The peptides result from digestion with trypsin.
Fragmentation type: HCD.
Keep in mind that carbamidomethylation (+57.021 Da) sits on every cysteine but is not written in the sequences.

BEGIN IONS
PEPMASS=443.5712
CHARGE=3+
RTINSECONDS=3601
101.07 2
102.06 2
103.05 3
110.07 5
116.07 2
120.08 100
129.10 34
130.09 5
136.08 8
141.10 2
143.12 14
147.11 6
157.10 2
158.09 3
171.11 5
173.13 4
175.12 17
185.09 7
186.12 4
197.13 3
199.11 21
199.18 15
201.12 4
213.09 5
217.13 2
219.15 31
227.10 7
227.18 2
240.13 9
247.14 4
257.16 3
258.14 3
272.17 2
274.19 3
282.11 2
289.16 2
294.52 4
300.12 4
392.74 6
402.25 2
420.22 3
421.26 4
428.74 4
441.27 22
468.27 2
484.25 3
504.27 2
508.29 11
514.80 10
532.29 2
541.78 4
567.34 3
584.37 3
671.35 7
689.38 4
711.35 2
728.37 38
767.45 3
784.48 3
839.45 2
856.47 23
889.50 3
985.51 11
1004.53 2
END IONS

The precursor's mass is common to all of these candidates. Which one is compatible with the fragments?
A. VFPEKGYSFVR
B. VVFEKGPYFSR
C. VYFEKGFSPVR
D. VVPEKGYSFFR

A, peptide VFPEKGYSFVR. Matched b and y ions per candidate: 11 for A, 1 for B, 3 for C and 2 for D.

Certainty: confident, 99%
Labelled peaks:
102.06 → imm. E
120.08 → imm. F
136.08 → imm. Y
158.09 → y1-NH3
175.12 → y1
186.12 → int. KG
199.11 → int. PE-CO
219.15 → a2
227.10 → int. PE
240.13 → int. EK-H2O
247.14 → b2
257.16 → y2-NH3
258.14 → int. EK
274.19 → y2
420.22 → y7-NH3^2
421.26 → y3
428.74 → y7^2
484.25 → y8-H2O^2
508.29 → y4
541.78 → y9^2
671.35 → y5
711.35 → y6-NH3
728.37 → y6
856.47 → y7
985.51 → y8